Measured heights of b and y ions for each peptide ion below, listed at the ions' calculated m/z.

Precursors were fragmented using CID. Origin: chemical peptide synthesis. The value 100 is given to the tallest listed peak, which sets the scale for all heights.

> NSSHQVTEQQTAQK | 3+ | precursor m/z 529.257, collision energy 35
202.082 4 b2
224.132 2 y4(2+)
275.171 5 y2
277.620 4 b5(2+)
288.161 5 y5(2+)
289.114 5 b3
346.208 22 y3
352.190 25 y6(2+)
416.712 16 y7(2+)
426.173 6 b4
447.256 76 y4
467.235 60 y8(2+)
506.228 14 b9(2+)
554.232 9 b5
575.315 66 y5
649.328 7 y11(2+)
653.300 14 b6
656.300 36 b12(2+)
692.844 36 y12(2+)
703.373 78 y6
720.329 100 b13(2+)
736.360 12 y13(2+)
754.348 5 b7
832.416 24 y7
883.390 3 b8
933.464 11 y8
1011.449 1 b9

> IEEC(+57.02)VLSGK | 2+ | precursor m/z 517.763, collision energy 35
147.113 1 y1
202.629 1 y4(2+)
204.134 3 y2
243.134 31 b2
252.163 1 y5(2+)
291.166 19 y3
332.178 1 y6(2+)
372.177 5 b3
396.700 2 y7(2+)
404.250 11 y4
461.221 2 y8(2+)
503.319 5 y5
532.207 1 b4
631.276 5 b5
663.349 18 y6
744.360 11 b6
792.392 100 y7
831.392 2 b7
888.413 1 b8
921.435 15 y8

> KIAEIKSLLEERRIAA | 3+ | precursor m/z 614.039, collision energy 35
242.186 1 b2
274.176 1 y3
278.179 1 b5(2+)
293.693 4 y5(2+)
313.223 1 b3
342.226 1 b6(2+)
358.214 6 y6(2+)
422.735 1 y7(2+)
430.277 1 y4
442.266 1 b4
442.284 1 b8(2+)
479.277 1 y8(2+)
535.819 1 y9(2+)
555.350 5 b5
563.348 1 b10(2+)
579.336 9 y10(2+)
586.378 4 y5
643.383 9 y11(2+)
683.445 1 b6
699.925 14 y12(2+)
705.919 1 b12(2+)
715.421 1 y6
764.446 15 y13(2+)
770.477 1 b7
783.970 1 b13(2+)
799.965 100 y14(2+)
840.512 5 b14(2+)
844.464 1 y7
856.507 60 y15(2+)
876.031 2 b15(2+)
883.561 1 b8
957.548 1 y8
996.645 1 b9
1070.632 1 y9
1125.688 1 b10
1157.664 1 y10
1254.730 1 b11
1285.759 1 y11

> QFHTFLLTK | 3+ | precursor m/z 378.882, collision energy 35
147.113 8 y1
181.126 4 y3(2+)
207.100 2 b3(2+)
237.668 4 y4(2+)
248.160 21 y2
257.624 1 b4(2+)
276.134 1 b2
311.202 3 y5(2+)
331.158 7 b5(2+)
361.245 100 y3
361.726 100 y6(2+)
387.700 1 b6(2+)
413.193 6 b3
430.255 5 y7(2+)
444.242 2 b7(2+)
474.329 34 y4
494.766 9 b8(2+)
503.790 10 y8(2+)
514.241 2 b4
621.397 6 y5
661.309 1 b5
722.445 2 y6
774.393 1 b6
887.477 1 b7